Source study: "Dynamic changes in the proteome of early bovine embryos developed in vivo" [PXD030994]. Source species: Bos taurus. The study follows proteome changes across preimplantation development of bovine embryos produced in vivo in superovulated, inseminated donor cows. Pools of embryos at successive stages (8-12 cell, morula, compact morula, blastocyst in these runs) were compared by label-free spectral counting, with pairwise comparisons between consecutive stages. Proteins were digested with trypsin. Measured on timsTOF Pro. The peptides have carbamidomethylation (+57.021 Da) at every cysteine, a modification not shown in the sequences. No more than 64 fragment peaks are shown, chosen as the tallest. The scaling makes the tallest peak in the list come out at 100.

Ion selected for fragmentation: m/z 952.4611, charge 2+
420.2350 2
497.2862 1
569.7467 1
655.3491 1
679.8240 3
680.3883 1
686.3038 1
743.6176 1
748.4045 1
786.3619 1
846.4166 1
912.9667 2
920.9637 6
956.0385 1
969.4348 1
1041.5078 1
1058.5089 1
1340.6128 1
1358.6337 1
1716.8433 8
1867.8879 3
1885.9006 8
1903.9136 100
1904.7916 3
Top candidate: STPFLHYYM[+15.9949]SQISSVK
P(correct): 90%
Alternatives: none close
Molecular formula: C87H130N20O26S | Calculated monoisotopic mass: 1902.9186 Da | Precursor mass error: -5.7 ppm | Backbone bonds with an ion: 4 of 15 | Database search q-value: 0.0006 | Protein's organism: Bos taurus | Measured neutral mass: 1902.908 Da
Fragment assignments: 569.75: b9-18^2+; 679.82: y11^2+; 686.30: b11^2+; 786.36: b13^2+; 846.42: b7; 1058.51: y9; 1340.61: y11-18; 1358.63: y11; 1903.91: precursor